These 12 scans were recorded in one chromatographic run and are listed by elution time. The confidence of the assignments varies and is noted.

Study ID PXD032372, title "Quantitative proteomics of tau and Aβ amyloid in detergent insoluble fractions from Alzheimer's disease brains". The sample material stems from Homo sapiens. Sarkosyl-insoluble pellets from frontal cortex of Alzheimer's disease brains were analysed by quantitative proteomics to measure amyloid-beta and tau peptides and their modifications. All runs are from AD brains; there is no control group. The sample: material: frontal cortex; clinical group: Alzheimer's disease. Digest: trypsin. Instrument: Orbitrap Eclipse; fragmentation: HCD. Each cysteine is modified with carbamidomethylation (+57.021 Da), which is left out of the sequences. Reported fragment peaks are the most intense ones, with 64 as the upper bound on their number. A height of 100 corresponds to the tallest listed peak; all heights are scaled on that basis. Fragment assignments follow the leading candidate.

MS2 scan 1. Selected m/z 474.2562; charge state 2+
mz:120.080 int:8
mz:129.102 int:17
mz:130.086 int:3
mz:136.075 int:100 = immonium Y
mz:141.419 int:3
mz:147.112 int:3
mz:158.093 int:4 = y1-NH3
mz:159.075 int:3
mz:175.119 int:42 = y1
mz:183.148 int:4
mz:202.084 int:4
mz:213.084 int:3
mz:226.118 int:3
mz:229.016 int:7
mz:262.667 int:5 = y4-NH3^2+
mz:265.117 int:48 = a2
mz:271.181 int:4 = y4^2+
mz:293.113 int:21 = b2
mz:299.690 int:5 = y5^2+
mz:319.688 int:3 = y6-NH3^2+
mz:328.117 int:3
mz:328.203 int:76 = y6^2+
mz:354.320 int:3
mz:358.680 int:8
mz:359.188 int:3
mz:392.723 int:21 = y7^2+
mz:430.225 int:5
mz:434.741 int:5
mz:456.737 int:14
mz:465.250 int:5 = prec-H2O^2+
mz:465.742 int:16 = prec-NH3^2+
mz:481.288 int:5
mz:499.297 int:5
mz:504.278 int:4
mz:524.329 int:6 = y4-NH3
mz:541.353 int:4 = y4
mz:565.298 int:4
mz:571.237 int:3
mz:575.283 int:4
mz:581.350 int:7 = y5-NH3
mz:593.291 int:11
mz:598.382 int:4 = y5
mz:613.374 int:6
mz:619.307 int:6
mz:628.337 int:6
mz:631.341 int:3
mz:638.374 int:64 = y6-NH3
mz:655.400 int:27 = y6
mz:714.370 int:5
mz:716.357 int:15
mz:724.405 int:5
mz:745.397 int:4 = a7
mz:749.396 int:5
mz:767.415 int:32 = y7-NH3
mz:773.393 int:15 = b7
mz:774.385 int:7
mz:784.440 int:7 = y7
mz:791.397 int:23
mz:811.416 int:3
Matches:
* YEGGPLRR - 99%
Protein match: Caskin-1 (CASKIN1, Q8WXD9)

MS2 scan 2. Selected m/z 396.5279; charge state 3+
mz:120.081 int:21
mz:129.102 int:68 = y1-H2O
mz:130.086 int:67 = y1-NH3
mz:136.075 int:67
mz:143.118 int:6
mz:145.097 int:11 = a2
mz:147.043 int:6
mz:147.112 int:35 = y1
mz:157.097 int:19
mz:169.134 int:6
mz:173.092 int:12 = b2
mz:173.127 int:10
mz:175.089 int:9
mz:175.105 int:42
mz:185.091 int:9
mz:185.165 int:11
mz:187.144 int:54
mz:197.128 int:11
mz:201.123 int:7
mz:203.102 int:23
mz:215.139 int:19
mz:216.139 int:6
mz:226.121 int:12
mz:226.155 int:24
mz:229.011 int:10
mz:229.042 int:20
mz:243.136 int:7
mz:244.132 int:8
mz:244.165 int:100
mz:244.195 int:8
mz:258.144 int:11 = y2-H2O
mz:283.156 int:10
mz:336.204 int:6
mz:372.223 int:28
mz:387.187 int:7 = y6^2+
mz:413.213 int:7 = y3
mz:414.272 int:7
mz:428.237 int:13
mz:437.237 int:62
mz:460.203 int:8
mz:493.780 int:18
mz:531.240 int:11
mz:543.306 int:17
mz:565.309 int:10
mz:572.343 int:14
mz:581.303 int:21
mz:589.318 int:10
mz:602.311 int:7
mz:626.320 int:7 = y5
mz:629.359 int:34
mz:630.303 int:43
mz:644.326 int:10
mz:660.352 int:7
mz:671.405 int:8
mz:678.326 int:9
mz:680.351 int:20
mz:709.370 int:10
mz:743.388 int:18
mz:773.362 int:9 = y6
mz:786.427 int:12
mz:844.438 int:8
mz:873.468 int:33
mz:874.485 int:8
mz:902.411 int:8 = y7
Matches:
* ATLEM[Oxidation]VNHEK - 90%
Protein match: Neurofilament medium polypeptide (NEFM, P07197)

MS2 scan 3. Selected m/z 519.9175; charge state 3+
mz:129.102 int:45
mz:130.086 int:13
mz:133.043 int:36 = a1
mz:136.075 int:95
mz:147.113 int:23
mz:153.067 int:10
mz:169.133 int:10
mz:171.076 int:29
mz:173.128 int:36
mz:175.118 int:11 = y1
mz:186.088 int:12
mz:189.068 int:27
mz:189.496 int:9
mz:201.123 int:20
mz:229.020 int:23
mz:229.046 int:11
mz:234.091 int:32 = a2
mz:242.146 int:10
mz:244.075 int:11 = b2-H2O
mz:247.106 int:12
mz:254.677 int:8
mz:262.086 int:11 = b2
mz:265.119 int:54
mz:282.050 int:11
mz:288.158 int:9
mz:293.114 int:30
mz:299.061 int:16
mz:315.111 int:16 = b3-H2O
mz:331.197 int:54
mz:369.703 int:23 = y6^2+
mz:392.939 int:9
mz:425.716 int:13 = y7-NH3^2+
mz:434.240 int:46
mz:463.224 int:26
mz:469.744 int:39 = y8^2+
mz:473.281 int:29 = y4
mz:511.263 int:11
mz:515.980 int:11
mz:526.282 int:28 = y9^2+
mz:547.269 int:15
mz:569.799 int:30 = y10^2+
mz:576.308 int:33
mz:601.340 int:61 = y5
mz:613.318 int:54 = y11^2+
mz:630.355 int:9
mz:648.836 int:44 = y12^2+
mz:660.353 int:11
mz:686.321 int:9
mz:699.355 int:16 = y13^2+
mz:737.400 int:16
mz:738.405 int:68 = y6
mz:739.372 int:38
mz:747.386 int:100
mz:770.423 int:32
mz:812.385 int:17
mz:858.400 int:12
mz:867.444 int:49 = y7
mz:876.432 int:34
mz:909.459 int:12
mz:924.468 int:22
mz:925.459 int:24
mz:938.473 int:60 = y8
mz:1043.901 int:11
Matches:
* CTASSLAEHQANLR - 99%
Protein match: Ras/Rap GTPase-activating protein SynGAP (SYNGAP1, Q96PV0)

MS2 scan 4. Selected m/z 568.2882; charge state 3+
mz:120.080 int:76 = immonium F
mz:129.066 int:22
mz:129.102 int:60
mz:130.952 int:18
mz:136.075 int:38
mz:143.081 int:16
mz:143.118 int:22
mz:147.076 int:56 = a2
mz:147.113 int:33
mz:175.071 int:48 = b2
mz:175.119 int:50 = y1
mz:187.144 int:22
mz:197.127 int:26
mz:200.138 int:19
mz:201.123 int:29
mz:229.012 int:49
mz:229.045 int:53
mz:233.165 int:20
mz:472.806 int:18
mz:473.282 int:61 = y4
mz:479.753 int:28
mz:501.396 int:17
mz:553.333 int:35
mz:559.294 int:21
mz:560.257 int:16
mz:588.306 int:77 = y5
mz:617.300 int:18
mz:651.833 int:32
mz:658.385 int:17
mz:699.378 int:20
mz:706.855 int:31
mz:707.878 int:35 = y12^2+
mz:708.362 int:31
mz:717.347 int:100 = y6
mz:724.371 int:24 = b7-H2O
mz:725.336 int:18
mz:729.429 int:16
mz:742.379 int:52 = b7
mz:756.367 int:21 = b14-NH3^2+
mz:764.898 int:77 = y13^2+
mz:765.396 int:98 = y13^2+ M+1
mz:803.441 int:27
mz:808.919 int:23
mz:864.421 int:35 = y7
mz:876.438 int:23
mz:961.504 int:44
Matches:
* SSNIRPSPFEDLNAR - 99%
Protein match: Sprouty-related, EVH1 domain-containing protein 1 (SPRED1, Q7Z699)

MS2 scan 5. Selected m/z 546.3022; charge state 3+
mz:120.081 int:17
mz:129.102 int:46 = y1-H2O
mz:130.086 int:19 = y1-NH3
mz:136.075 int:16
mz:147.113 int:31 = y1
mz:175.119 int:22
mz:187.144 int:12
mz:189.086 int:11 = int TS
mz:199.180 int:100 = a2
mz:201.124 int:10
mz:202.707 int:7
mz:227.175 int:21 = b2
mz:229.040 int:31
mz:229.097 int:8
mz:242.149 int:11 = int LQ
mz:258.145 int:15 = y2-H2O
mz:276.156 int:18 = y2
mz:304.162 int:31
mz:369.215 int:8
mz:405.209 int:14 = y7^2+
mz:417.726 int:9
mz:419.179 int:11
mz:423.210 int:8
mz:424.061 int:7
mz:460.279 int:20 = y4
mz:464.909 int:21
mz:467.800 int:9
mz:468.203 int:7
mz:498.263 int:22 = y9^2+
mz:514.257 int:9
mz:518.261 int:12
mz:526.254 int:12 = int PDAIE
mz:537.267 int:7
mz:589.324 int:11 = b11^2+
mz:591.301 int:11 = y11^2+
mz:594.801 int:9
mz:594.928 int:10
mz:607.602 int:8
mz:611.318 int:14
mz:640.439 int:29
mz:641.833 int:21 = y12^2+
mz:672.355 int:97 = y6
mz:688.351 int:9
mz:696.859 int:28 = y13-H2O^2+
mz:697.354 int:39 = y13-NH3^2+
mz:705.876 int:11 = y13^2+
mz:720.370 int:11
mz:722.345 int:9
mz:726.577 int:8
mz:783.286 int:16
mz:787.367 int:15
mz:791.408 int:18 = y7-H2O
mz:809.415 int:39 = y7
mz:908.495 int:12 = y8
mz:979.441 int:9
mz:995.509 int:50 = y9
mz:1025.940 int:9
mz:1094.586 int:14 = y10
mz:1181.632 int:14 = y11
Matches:
* LLQTSVSVHPDAIEK - 99%
Protein match: ELMO domain-containing protein 1 (ELMOD1, Q8N336)

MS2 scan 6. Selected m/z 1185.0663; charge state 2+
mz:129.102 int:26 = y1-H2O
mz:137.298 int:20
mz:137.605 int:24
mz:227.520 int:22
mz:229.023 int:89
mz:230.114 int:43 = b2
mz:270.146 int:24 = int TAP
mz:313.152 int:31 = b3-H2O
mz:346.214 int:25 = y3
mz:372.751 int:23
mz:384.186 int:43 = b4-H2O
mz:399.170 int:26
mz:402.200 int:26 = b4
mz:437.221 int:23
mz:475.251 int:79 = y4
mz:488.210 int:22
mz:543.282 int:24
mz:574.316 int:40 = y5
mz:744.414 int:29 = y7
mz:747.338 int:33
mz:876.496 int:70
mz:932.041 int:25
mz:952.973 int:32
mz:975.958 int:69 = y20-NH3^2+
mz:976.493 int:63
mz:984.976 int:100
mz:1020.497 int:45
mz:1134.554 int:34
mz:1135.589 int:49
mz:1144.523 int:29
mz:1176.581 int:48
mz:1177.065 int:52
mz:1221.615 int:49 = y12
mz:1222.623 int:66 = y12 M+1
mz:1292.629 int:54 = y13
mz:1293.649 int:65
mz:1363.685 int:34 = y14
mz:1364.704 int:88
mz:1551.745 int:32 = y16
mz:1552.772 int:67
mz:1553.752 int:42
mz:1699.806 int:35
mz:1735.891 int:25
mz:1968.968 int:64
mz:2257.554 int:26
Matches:
* QTTAPATM[Oxidation]STAASGTTMGLVEQAK - 90%
Protein match: Calcium/calmodulin-dependent protein kinase type II subunit beta (CAMK2B, Q13554)

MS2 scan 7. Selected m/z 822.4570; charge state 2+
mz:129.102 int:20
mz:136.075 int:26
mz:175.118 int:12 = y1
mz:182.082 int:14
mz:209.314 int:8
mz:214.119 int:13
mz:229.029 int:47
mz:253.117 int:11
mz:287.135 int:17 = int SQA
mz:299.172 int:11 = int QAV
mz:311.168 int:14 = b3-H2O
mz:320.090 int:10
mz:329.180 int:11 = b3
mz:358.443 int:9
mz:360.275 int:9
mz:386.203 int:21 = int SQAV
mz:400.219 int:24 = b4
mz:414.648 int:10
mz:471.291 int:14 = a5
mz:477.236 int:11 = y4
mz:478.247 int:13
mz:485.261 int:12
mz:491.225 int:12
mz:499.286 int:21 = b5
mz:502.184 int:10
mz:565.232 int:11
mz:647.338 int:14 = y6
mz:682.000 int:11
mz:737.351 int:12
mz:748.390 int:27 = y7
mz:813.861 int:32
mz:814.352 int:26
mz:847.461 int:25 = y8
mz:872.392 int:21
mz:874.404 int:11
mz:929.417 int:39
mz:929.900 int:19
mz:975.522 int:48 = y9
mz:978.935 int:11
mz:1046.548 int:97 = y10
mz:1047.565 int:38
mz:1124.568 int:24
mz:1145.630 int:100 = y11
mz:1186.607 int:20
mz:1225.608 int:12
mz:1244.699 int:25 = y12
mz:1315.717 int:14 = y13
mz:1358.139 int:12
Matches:
* ISQAVVAQVTGISQSR - 99%
Protein match: Homeobox-containing protein 1 (HMBOX1, Q6NT76)

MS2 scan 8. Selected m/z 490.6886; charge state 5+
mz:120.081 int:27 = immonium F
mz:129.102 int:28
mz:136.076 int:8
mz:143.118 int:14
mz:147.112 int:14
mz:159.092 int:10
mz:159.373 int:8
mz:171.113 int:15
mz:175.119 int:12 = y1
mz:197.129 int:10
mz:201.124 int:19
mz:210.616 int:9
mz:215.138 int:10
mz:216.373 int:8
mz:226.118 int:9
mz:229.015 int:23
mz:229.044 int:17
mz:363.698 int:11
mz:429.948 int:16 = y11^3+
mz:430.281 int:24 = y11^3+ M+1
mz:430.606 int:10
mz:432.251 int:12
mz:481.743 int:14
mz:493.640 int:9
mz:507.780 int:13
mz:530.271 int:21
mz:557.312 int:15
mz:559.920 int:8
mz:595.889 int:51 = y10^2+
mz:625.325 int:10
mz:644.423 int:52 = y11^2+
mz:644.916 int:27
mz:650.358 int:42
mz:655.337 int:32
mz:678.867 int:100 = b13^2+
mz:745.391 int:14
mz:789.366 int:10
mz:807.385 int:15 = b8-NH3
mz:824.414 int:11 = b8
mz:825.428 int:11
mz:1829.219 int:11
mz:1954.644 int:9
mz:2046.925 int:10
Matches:
* QIHPGFGSLPQPPLTLKPIRPR - 60%

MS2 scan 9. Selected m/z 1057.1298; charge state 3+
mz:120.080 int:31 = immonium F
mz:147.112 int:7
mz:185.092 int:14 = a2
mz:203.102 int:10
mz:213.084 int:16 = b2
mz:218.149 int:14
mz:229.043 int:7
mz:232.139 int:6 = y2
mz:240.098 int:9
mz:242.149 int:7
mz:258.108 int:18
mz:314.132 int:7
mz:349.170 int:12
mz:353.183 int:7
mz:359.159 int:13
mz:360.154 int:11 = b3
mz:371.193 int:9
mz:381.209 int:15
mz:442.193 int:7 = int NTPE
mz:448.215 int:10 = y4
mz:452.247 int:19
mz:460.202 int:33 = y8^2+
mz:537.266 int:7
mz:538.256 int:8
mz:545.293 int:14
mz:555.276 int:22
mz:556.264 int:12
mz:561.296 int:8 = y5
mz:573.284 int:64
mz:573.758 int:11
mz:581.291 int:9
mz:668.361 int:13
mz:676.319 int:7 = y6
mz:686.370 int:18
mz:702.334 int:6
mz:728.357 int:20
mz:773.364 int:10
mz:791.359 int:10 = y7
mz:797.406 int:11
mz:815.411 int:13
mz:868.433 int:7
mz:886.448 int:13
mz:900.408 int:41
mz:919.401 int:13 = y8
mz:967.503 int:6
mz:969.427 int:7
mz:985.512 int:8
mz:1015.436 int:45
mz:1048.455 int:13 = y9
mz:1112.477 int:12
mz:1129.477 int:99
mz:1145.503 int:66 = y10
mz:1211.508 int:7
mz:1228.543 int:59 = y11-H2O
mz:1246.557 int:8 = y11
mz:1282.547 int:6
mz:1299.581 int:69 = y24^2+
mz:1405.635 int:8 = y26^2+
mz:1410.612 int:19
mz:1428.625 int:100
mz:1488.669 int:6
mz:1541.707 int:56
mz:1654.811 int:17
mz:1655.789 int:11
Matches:
* DPFPDVVHLEEQDSGGSNTPEQDDLSEGR - 90%
Protein match: Microtubule-associated serine/threonine-protein kinase 1 (MAST1, Q9Y2H9)

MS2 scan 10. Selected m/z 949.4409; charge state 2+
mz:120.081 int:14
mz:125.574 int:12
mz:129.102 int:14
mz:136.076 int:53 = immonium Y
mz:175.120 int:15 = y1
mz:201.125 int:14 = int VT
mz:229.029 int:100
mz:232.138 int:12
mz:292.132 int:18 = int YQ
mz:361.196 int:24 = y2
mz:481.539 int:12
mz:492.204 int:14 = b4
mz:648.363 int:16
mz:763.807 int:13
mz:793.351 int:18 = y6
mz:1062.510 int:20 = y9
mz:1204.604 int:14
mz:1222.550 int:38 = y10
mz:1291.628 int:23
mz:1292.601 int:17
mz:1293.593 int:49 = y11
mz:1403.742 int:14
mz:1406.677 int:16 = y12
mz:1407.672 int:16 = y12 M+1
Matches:
* EAYQIACLGVTDTDWR - 90%
Protein match: Intraflagellar transport protein 122 homolog (IFT122, Q9HBG6)

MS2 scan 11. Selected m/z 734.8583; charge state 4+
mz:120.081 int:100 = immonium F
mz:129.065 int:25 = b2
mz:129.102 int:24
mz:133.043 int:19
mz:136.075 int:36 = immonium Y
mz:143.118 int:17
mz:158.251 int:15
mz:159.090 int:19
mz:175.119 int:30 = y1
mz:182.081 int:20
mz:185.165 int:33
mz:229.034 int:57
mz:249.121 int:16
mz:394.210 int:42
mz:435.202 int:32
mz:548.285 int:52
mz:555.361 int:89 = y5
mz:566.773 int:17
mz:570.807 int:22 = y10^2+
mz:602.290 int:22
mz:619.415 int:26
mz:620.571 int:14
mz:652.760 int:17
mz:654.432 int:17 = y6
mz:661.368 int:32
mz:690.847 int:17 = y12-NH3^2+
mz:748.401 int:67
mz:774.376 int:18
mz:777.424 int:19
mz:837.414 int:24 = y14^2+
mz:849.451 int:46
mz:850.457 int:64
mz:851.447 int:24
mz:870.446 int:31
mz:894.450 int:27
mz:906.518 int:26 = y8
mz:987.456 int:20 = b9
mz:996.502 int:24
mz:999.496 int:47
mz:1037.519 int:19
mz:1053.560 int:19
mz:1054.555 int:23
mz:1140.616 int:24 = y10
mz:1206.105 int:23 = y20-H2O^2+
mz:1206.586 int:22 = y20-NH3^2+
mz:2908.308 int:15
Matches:
* AGESYTHIQYLFEQESFDHVPALVR - 90%
Protein match: SH2 domain-containing protein 3C (SH2D3C, Q8N5H7)

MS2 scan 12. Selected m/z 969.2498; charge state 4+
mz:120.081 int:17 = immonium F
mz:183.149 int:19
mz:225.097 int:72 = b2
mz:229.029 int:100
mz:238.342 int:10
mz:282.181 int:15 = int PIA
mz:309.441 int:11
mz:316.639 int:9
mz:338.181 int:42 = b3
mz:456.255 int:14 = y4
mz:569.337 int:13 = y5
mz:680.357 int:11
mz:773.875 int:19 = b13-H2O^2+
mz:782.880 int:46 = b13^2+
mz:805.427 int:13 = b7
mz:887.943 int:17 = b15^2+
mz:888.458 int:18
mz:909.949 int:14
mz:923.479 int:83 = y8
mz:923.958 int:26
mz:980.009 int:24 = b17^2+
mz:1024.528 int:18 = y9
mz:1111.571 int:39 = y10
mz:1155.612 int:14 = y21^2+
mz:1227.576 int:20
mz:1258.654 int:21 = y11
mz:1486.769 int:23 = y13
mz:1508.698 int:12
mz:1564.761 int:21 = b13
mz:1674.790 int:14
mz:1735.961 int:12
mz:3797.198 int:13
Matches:
* SHIPEQLMHIYSQPIAILQTSDLFSTPEQLHTAK - 90%
Protein match: Protein FAM171B (FAM171B, Q6P995)